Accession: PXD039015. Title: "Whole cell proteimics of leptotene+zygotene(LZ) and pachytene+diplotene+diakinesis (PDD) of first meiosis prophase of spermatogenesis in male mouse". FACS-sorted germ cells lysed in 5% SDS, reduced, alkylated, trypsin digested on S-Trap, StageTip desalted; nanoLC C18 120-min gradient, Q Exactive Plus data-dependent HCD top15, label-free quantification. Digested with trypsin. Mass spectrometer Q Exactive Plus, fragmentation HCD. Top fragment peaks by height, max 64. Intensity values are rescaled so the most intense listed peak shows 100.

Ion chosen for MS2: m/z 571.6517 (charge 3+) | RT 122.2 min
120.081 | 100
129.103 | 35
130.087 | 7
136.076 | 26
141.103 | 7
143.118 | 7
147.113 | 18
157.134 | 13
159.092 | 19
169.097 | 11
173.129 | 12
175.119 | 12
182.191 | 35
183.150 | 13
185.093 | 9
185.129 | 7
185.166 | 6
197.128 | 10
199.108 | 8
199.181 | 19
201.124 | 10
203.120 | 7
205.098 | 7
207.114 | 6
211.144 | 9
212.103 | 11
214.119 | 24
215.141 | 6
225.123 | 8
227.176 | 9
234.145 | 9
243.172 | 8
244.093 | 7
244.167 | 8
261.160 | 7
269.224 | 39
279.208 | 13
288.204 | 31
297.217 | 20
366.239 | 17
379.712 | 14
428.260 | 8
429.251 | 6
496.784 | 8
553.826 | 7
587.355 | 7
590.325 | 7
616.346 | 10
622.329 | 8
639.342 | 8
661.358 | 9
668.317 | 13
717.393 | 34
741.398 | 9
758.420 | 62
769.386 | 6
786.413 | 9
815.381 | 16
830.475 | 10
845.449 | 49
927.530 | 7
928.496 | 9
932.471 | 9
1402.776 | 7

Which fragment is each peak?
{"imm F": 120.081, "y1": 175.119, "b2": 212.103, "y2": 288.204, "y5": 616.346, "b6": 639.342, "y6": 717.393, "a7": 758.420, "b7-NH3": 769.386, "b7": 786.413, "y7": 830.475, "y8": 927.530}

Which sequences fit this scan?
1. NPTIVNFPITNVDLR	99%

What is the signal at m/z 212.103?
What appears at m/z 212.103 is b2, namely the first 2 residues (NP), charge 1+.

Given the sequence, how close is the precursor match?
Compared with the calculated m/z (571.6492), the error amounts to +4.4 ppm.